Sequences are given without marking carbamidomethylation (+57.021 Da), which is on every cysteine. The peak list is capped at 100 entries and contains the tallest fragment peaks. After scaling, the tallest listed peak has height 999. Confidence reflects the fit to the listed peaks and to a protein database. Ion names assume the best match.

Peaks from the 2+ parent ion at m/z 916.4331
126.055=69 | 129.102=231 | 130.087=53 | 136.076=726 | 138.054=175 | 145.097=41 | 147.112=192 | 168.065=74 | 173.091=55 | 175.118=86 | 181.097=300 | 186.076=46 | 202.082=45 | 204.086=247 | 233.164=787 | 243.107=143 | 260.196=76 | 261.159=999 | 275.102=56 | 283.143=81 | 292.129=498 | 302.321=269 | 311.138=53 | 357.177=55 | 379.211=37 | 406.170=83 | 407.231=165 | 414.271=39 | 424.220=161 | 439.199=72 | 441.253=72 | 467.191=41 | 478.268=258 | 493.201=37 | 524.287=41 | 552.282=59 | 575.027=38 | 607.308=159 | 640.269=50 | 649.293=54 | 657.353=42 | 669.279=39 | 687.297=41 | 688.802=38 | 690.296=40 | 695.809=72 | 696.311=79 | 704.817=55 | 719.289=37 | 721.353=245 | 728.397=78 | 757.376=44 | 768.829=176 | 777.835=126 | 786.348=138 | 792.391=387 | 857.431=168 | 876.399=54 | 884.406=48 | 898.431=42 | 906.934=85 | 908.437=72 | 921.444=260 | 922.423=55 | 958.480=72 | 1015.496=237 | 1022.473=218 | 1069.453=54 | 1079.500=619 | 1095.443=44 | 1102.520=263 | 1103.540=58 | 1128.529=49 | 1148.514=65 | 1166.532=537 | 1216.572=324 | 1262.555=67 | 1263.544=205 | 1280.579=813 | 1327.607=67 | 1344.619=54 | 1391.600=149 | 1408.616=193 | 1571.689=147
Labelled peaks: 129.10 -> y1-H2O+, 130.09 -> y1-NH3+, 136.08 -> Imm-Y, 147.11 -> y1+, 202.08 -> internal NS, 233.16 -> a2+, 243.11 -> internal QN, 260.20 -> y2+, 261.16 -> b2+, 283.14 -> internal FY-CO, 292.13 -> internal YQ, 311.14 -> internal FY, 406.17 -> internal YQN, 407.23 -> y3+, 414.27 -> y4-CH4SO+, 424.22 -> b3+, 439.20 -> internal FYQ, 478.27 -> y4+, 493.20 -> internal YQNS, 524.29 -> a4+, 552.28 -> b4+, 607.31 -> y5+, 649.29 -> b5-NH3+, 657.35 -> y6-CH4SO+, 695.81 -> y13-H2O++, 696.31 -> y13-NH3++, 704.82 -> y13++, 721.35 -> y6+, 777.84 -> y14-NH3++, 786.35 -> y14++, 792.39 -> y7+, 857.43 -> y8-CH4SO+, 921.44 -> y8+, 958.48 -> y9-CH4SO+, 1015.50 -> y10-CH4SO+, 1022.47 -> y9+, 1079.50 -> y10+, 1148.51 -> y11-H2O+, 1166.53 -> y11+, 1216.57 -> y12-CH4SO+, 1262.56 -> y12-H2O+, 1263.54 -> y12-NH3+, 1280.58 -> y12+, 1391.60 -> y13-NH3+, 1408.62 -> y13+, 1571.69 -> y14+
Leading candidate: IFYQNSGTEANEAM(+15.99)IK
Match confidence: secure
Other possibilities: none close
Formula: C79H122N20O28S
Calculated monoisotopic mass: 1830.8458 Da
Share of listed intensity explained: 76%
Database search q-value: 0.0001
Measured neutral mass: 1830.852 Da

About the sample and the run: Proteolytic enzyme: trypsin.